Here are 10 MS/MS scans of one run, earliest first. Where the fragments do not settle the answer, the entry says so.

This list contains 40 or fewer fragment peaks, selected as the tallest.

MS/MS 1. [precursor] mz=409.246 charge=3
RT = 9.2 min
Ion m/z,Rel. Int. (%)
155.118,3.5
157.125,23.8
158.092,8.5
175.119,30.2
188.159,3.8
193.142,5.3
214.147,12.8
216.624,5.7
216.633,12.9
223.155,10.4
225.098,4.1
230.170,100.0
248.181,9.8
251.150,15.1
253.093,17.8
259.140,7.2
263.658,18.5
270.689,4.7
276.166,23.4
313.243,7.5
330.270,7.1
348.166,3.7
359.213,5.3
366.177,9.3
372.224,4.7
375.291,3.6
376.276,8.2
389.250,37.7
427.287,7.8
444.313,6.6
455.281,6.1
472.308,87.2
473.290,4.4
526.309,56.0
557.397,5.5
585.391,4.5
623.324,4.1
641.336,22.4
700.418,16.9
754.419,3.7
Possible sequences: {"(+229.16)-KDINHLTR": "65%", "K(+229.16)DINHLTR": "20%"}
These differ only in where the modification sits.
Source protein: Hemocyanin type 2 (A0A7R6MNQ8)
Fragment ions, assuming the first: 158.09 y1-NH3, 175.12 y1, 230.17 tag ion, 259.14 y2-NH3, 263.66 y4^2, 276.17 y2, 330.27 a1, 372.22 y3-NH3, 389.25 y3, 455.28 b2-H2O, 473.29 b2, 526.31 y4, 623.32 y5-NH3, 700.42 b4

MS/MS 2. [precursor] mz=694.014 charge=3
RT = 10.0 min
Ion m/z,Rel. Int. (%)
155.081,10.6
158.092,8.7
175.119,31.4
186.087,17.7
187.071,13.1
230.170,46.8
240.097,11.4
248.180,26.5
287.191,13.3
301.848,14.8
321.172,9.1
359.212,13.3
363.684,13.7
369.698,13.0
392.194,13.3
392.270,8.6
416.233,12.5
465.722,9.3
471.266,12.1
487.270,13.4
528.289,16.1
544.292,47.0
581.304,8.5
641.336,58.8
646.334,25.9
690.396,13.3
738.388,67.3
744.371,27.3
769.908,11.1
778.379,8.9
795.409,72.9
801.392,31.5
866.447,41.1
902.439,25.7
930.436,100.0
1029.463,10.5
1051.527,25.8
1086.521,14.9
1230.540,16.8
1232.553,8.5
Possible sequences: {"(+229.16)-GP(+15.99)SGP(+15.99)SGEVGQAGPP(+15.99)GPAGAR": "75%"}
Fragment ions: 155.08 int. GP, 158.09 y1-NH3, 175.12 y1, 186.09 int. GQ, 187.07 int. GE, 230.17 tag ion, 287.19 b1, 321.17 y7^2, 369.70 y8^2, 471.27 y5, 487.27 b3, 528.29 y6, 544.29 b4, 641.34 y7, 738.39 y8, 744.37 b6, 778.38 y9-NH3, 795.41 y9, 801.39 b7, 866.45 y10, 902.44 a8, 930.44 b8, 1051.53 y12, 1086.52 b10

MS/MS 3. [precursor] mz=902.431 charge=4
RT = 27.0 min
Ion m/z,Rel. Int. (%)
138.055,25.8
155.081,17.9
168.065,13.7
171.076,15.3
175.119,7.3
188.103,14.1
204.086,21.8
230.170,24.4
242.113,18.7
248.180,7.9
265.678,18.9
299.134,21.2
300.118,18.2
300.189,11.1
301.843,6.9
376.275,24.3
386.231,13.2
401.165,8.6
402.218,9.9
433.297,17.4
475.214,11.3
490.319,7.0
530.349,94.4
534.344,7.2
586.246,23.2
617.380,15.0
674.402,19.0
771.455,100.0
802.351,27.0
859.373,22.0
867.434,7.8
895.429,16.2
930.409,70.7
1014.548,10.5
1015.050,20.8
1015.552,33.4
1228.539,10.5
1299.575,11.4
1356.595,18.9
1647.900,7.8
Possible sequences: {"(+229.16)-GDNGNDGAP(+15.99)GQAGPP(+15.99)GPTGPAGYPGETGQPGSPGK(+229.16)": "15%", "(+229.16)-GDNGNDGAP(+15.99)GQAGPPGPTGPAGYP(+15.99)GETGQPGSPGK(+229.16)": "15%"}
These differ only in where the modification sits.
Fragment ions, assuming the first: 155.08 int. GP, 171.08 int. P(+15.99)G, 230.17 tag ion, 242.11 int. GAP(+15.99), 265.68 y3^2, 299.13 int. P(+15.99)GQ, 300.19 y4-H2O^2, 376.28 y1, 386.23 y6^2, 402.22 b2, 433.30 y2, 530.35 y3, 617.38 y4, 674.40 y5, 771.46 y6, 802.35 b6, 859.37 b7, 930.41 b8, 1228.54 b11, 1299.58 b12, 1356.60 b13

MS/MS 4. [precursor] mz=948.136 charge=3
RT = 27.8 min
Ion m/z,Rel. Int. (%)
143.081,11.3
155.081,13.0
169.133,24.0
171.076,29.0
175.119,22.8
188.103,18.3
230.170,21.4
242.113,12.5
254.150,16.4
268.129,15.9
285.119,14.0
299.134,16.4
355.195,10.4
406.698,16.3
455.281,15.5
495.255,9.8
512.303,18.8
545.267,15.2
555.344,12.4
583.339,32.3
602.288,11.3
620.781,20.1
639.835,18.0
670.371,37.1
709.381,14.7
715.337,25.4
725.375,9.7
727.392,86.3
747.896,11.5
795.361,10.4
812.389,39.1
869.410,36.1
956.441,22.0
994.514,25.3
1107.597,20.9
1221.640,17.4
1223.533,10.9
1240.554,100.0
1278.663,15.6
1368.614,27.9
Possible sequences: {"(+229.16)-GPAGASGPP(+15.99)GLNGPVGAP(+15.99)GNSGPP(+15.99)GPSGER": "70%"}
Fragment ions: 143.08 int. P(+15.99)G-CO, 155.08 int. GP, 171.08 int. P(+15.99)G, 175.12 y1, 230.17 tag ion, 242.11 int. SGP, 254.15 int. GPV, 268.13 int. GPP(+15.99), 285.12 int. P(+15.99)GN, 299.13 int. GAP(+15.99)G, 406.70 y8^2, 455.28 b3, 495.26 int. PP(+15.99)GLN, 512.30 b4, 545.27 y5, 555.34 a5, 583.34 b5, 602.29 y6, 620.78 y13^2, 670.37 b6, 709.38 b7-H2O, 715.34 y7, 727.39 b7, 795.36 y8-NH3, 812.39 y8, 869.41 y9, 956.44 y10, 994.51 b10, 1107.60 b11, 1221.64 b12, 1223.53 y13-NH3, 1240.55 y13, 1278.66 b13, 1368.61 y15

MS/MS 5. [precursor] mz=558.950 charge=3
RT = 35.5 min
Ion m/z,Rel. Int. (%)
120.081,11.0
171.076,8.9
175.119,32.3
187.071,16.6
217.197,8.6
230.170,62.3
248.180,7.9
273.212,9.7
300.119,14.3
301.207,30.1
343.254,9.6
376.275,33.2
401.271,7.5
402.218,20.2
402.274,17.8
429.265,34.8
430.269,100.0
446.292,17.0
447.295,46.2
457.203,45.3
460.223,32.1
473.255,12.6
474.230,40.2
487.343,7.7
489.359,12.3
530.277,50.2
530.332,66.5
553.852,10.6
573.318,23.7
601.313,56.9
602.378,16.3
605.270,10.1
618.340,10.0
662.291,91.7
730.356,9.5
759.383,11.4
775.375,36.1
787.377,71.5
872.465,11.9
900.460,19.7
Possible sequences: {"(+229.16)-GDAGAQ(+0.98)GLIGMP(+15.99)GER": "99%"}
Modified residues: a TMT 6/10/11-plex tag on the N-terminus, deamidation on Q6 and oxidation on P12
Theoretical neutral mass: 1673.8246 Da
Intensity explained: 57%
Source protein: Type I collagen (A0A3G1ZIU1)
Fragment ions: 171.08 int. P(+15.99)G, 175.12 y1, 187.07 int. DA, 230.17 tag ion, 300.12 int. P(+15.99)GE, 402.22 b2, 457.20 y4-NH3, 473.26 b3, 474.23 y4, 530.28 b4, 573.32 a5, 601.31 b5, 605.27 y5, 662.29 y6, 730.36 b6, 759.38 a7, 775.38 y7, 787.38 b7, 872.47 a8, 900.46 b8

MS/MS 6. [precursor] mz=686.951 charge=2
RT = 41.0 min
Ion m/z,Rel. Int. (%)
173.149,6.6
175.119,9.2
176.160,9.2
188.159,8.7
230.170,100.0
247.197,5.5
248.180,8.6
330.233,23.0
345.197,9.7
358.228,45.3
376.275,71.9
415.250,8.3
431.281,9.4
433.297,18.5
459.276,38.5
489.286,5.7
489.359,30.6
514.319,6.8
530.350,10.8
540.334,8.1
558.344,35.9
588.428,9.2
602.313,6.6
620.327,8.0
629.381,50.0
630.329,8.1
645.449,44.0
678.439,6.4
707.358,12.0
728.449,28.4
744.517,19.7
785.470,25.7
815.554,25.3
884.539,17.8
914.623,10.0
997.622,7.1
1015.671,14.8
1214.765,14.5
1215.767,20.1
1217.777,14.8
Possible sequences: {"DK(+229.16)ALGAVLK(+229.16)": "98%"}
Modified residues: a TMT 6/10/11-plex tag on K2 and a TMT 6/10/11-plex tag on K9
Theoretical neutral mass: 1371.8855 Da
Intensity explained: 36%
Source protein: Glycerol-3-phosphate dehydrogenase [NAD(+)] (Gpdc2, A0A4Y1XUI4)
Fragment ions: 230.17 tag ion, 330.23 y4^2, 376.28 y1, 489.36 y2, 588.43 y3, 678.44 precursor-NH3^2, 785.47 b6, 884.54 b7, 997.62 b8

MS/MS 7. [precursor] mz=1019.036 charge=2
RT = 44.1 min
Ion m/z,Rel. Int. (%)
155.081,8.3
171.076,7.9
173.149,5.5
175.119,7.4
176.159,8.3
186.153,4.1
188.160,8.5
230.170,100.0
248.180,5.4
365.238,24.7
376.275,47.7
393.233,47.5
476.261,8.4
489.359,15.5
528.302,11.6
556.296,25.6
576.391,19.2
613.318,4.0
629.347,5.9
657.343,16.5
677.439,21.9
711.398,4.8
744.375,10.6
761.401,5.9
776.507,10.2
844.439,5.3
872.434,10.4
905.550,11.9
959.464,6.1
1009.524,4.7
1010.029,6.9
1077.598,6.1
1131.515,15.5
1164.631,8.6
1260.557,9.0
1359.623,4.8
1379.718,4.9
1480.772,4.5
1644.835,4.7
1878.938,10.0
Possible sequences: {"(+229.16)-YYTSQSGDEVTSLK(+229.16) isolated at M+1": "99%"}
Modified residues: a TMT 6/10/11-plex tag on the N-terminus and a TMT 6/10/11-plex tag on K14
Theoretical neutral mass: 2035.0515 Da
Intensity explained: 83%
Source protein: Heat shock protein 90 (D0V3X9)
Fragment ions: 230.17 tag ion, 365.24 a1, 376.28 y1, 393.23 b1, 489.36 y2, 528.30 a2, 556.30 b2, 576.39 y3, 629.35 a3, 657.34 b3, 677.44 y4, 744.38 b4, 776.51 y5, 844.44 a5, 872.43 b5, 905.55 y6, 959.46 b6, 1009.52 precursor-H2O^2, 1010.03 precursor-H2O^2 13C, 1077.60 y8, 1131.52 b8, 1164.63 y9, 1260.56 b9, 1359.62 b10, 1379.72 y11, 1480.77 y12

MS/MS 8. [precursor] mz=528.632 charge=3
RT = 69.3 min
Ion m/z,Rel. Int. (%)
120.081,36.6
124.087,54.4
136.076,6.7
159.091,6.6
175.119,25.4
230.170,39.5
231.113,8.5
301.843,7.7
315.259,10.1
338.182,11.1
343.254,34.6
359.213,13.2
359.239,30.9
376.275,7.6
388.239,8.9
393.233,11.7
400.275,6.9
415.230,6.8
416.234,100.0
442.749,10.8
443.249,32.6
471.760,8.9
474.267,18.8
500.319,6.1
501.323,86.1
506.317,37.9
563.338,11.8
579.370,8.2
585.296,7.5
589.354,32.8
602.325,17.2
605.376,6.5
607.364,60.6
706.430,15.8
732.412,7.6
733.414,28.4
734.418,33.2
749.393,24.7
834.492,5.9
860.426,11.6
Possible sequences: {"(+229.16)-LYTVQFQDALR isolated at M+1": "99%"}
Modified residues: a TMT 6/10/11-plex tag on the N-terminus
Theoretical neutral mass: 1581.8718 Da
Intensity explained: 47%
Fragment ions: 120.08 immonium F, 136.08 immonium Y, 175.12 y1, 230.17 tag ion, 315.26 a1, 343.25 b1, 359.24 y3, 474.27 y4, 506.32 b2, 579.37 a3, 585.30 y5-NH3, 589.35 b3-H2O, 602.33 y5, 607.36 b3, 706.43 b4, 749.39 y6, 834.49 b5, 860.43 y7-NH3

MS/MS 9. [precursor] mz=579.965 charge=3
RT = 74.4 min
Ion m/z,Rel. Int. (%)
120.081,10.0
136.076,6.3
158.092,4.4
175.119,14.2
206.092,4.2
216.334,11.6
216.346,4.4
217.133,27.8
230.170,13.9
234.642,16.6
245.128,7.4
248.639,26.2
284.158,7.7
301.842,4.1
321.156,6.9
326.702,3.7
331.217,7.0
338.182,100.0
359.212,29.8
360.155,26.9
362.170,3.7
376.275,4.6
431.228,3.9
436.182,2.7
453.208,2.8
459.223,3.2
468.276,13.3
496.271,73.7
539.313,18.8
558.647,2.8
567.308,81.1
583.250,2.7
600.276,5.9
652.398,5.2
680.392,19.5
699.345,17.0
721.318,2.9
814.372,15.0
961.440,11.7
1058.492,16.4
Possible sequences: {"(+229.16)-EHAIPFDVFN(+0.98)YR": "99%"}
Modified residues: a TMT 6/10/11-plex tag on the N-terminus and deamidation on N10
Theoretical neutral mass: 1736.8725 Da
Intensity explained: 91%
Source protein: Hemocyanin type 1 (A0A7R6RYX0)
Fragment ions: 120.08 immonium F, 136.08 immonium Y, 158.09 y1-NH3, 175.12 y1, 217.13 int. PF-CO, 230.17 tag ion, 245.13 int. PF, 248.64 b2^2, 284.16 b3^2, 321.16 y2-NH3, 331.22 a1, 338.18 y2, 359.21 b1, 360.16 int. PFD, 362.17 int. FDV, 436.18 y3-NH3, 453.21 y3, 459.22 int. PFDV, 468.28 a2, 496.27 b2, 539.31 a3, 567.31 b3, 583.25 y4-NH3, 600.28 y4, 652.40 a4, 680.39 b4, 699.35 y5, 721.32 int. PFDVFN(+0.98), 814.37 y6, 961.44 y7, 1058.49 y8

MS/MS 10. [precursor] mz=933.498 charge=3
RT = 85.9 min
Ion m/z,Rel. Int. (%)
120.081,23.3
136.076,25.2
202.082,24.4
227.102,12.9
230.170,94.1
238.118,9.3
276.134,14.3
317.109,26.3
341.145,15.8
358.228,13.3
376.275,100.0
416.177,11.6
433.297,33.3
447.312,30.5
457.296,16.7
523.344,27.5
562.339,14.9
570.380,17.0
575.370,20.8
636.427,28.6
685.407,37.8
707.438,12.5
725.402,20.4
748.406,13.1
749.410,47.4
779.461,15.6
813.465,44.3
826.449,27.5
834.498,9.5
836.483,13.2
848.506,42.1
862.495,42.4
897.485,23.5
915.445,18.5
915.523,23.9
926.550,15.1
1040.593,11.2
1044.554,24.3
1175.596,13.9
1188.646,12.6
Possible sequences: {"(+229.16)-QVLDQINNGYFSPENPDLFK(+229.16) isolated at M+2": "95%"}
Modified residues: a TMT 6/10/11-plex tag on the N-terminus and a TMT 6/10/11-plex tag on K20
Theoretical neutral mass: 2795.4536 Da
Intensity explained: 52%
Source protein: Alpha-1,4 glucan phosphorylase (Pyg, A0A4P2VS78)
Fragment ions: 120.08 immonium F, 136.08 immonium Y, 227.10 int. PE, 230.17 tag ion, 341.15 int. PEN, 358.23 b1, 376.28 y1, 457.30 b2, 523.34 y2, 570.38 b3, 636.43 y3, 685.41 b4, 813.47 b5, 848.51 y5, 926.55 b6, 1040.59 b7, 1188.65 y8

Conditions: Biological source: Haliotis discus hannai. Conditions of this sample: run type: fraction series; material: cerebral ganglion; time of day: 00:00 (group D) and 12:00 (group L) mixed in TMT set. Protein cleavage by trypsin. The mass spectrometer used was LTQ FT, with HCD as the fragmentation method.